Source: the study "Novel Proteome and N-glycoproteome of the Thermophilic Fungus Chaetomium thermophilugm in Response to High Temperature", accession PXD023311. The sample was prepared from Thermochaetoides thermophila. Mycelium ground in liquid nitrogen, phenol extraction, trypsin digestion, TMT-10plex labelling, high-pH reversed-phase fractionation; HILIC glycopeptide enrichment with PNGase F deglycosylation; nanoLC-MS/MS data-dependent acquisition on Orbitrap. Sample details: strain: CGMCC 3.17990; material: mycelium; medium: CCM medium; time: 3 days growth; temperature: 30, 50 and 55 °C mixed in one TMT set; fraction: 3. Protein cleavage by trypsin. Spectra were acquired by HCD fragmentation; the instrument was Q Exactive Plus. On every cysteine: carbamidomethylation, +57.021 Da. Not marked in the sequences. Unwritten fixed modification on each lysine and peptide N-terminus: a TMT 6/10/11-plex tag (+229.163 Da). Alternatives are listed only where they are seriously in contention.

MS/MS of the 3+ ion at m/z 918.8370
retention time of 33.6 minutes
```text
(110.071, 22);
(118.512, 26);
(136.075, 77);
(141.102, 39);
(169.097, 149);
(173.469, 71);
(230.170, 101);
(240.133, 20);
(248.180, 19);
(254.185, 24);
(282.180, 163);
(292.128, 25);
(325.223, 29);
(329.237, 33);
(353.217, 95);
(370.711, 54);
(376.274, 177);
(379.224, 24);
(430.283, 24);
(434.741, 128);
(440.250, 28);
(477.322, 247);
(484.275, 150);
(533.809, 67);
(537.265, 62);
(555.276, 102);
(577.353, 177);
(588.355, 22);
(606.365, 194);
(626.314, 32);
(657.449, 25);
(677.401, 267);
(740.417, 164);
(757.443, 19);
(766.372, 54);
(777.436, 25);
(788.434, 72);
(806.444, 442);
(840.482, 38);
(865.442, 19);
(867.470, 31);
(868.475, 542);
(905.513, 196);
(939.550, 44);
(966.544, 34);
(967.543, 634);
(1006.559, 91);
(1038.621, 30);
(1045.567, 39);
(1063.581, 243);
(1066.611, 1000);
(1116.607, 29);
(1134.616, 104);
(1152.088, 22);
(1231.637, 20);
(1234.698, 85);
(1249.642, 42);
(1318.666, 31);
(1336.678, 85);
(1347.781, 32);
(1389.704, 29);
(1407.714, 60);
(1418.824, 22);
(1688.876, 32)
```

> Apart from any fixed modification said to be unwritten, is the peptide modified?
None.

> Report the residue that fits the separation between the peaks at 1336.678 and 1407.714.
Here the gap is 71.036, a match for alanine (A) with its residue mass of 71.037.

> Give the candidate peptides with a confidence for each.
VTFYQVVPALASDAGTVEAETK
P(correct): 99%
Next best: none in contention

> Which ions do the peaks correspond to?
136.075 imm. Y | 141.102 int PA-28 | 169.097 int PA | 230.170 cleaved tag | 282.180 int PAL | 292.128 int YQ | 329.237 b1 | 353.217 int PALA | 376.274 y1 | 430.283 b2 | 440.250 int PALAS | 477.322 y2 | 555.276 int PALASD | 577.353 b3 | 588.355 y3-18 | 606.365 y3 | 677.401 y4 | 740.417 b4 | 788.434 y5-18 | 806.444 y5 | 840.482 a5 | 868.475 b5 | 905.513 y6 | 939.550 a6 | 967.543 b6 | 1006.559 y7 | 1038.621 a7 | 1045.567 y8-18 | 1063.581 y8 | 1066.611 b7 | 1116.607 y9-18 | 1134.616 y9 | 1231.637 y10-18 | 1234.698 b9 | 1249.642 y10 | 1318.666 y11-18 | 1336.678 y11 | 1347.781 b10 | 1389.704 y12-18 | 1407.714 y12 | 1418.824 b11 | 1688.876 y15

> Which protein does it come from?
Heat shock protein 70-like protein (CTHT_0015230, G0S1X9, Chaetomium thermophilum), residues 505 to 526.

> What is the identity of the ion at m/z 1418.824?
The peak at m/z 1418.824 is assigned to b11, which represents the first 11 residues (VTFYQVVPALA), charge 1+.

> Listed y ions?
y1, y2, y3, y4, y5, y6, y7, y8, y9, y10, y11, y12 and y15.

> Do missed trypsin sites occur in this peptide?
The peptide contains none.